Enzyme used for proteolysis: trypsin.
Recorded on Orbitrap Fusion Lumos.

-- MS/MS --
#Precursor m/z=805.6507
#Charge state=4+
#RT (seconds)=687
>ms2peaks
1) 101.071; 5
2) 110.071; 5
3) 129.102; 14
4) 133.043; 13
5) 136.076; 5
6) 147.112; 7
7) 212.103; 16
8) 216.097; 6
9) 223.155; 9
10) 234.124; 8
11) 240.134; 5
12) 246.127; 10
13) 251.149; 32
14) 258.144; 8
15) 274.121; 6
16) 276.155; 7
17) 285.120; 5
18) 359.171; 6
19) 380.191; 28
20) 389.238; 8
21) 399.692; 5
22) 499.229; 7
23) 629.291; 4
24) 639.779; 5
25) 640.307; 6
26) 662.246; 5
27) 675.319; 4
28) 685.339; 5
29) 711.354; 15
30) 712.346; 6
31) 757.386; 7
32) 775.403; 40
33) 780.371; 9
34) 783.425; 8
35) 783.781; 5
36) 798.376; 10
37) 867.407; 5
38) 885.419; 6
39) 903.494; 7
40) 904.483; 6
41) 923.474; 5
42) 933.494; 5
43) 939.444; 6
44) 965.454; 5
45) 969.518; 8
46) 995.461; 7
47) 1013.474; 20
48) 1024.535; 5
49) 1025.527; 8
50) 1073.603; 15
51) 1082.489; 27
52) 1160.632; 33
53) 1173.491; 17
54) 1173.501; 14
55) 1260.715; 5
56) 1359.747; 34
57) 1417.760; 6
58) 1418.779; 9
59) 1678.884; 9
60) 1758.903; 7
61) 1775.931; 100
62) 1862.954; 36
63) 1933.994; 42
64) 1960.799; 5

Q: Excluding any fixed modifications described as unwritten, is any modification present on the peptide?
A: Yes. Modification(s): carbamidomethylation on C10.

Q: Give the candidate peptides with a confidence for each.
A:
#1 LHEPYASSQC[Carbamidomethyl]IASPNFGTVSGLKPASMLEK, very high, 99%

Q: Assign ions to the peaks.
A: Q immonium (101.07), H immonium (110.07), y1-H2O (129.10), C(cam) immonium (133.04), Y immonium (136.08), y1 (147.11), internal PN (212.10), internal SQ (216.10), a2 (223.16), internal C[Carbamidomethyl]I-CO (246.13), b2 (251.15), y2-H2O (258.14), internal C[Carbamidomethyl]I (274.12), y2 (276.16), internal PNF (359.17), b3 (380.19), y3 (389.24), b7++ (399.69), internal PASMLE (629.29), b5 (640.31), b6 (711.35), y7-H2O (757.39), y7 (775.40), b7-H2O (780.37), b7 (798.38), b8-H2O (867.41), b8 (885.42), y8 (903.49), y18-NH3++ (923.47), b9-H2O (995.46), b9 (1013.47), y10 (1073.60), y11 (1160.63), b10 (1173.50), y14 (1417.76), y16 (1678.88), y17-NH3 (1758.90), y17 (1775.93), y18 (1862.95), y19 (1933.99)

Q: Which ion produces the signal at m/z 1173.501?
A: The peak at m/z 1173.501 belongs to b10, i.e. the first 10 residues (LHEPYASSQC), charge 1+.

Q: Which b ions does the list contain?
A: b2, b3, b5, b6, b7, b8, b9 and b10.

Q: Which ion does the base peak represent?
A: The signal at m/z 1775.931 corresponds to y17, namely the last 17 residues (PNFGTVSGLKPASMLEK), charge 1+.